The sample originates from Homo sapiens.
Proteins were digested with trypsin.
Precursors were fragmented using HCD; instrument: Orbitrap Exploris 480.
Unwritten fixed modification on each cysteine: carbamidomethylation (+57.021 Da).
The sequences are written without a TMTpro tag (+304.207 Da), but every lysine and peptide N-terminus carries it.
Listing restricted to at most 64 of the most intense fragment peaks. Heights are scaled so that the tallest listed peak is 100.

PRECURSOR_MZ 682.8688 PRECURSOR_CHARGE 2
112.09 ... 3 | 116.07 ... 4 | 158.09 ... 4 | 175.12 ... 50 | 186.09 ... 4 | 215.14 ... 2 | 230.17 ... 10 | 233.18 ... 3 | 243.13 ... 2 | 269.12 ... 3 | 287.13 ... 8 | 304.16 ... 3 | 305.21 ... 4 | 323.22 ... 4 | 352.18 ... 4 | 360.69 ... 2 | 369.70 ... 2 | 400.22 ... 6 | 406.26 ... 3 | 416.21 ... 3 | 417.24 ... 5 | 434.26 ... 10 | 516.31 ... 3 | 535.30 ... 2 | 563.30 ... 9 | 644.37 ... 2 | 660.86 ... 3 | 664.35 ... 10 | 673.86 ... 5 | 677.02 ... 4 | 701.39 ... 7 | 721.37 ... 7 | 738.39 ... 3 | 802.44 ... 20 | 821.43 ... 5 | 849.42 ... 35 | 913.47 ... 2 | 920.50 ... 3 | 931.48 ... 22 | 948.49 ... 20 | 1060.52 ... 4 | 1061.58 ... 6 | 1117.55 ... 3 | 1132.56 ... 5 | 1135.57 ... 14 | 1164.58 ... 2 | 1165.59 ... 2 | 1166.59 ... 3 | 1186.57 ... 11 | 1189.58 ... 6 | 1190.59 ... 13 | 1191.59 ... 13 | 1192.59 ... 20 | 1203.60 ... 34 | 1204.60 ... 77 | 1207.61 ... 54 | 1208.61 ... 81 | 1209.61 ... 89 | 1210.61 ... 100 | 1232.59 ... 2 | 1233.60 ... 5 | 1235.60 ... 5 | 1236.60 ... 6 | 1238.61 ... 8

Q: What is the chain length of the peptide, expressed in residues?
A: Length: 9 residues.

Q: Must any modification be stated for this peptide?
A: Negative.

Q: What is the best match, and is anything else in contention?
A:
* EETGQVLER (0.99)

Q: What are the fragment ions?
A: 175.12 is y1, 849.42 is b5, 931.48 is y8, 948.49 is b6, 802.44 is y7, 664.35 is b3, 434.26 is b1, 563.30 is b2, 287.13 is y2-NH3, 721.37 is b4, 701.39 is y6, 1061.58 is b7, 400.22 is y3-NH3, 673.86 is precursor-H2O²⁺, 417.24 is y3, 821.43 is a5, 158.09 is y1-NH3, 305.21 is whole tag, 112.09 is immonium R-NH3, 920.50 is a6, 516.31 is y4, 406.26 is a1, 304.16 is y2, 644.37 is y5, 913.47 is y8-H2O, 535.30 is a2